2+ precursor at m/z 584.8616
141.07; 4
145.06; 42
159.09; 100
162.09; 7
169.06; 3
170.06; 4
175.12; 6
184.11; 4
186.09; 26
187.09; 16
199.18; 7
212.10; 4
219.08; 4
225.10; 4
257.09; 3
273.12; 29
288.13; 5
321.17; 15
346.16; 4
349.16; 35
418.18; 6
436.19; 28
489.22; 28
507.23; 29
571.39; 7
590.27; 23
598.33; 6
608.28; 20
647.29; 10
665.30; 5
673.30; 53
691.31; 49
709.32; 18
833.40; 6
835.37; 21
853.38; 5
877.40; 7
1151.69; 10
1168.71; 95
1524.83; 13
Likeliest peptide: RLVNDGLIIR, low
Ions assigned:
175.12: y1
571.39: y5
598.33: b5
1168.71: p

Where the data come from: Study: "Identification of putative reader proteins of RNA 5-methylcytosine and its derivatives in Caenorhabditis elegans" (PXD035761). Sample source (organism): Caenorhabditis elegans. Sample conditions: material: whole worm lysate, RNA bait pulldown; time: gravid adult; medium: NGM plates with E. coli HB101. Protease used: trypsin. The instrument used was Q Exactive. The software merged each recognised isotope cluster into one peak at charge 1.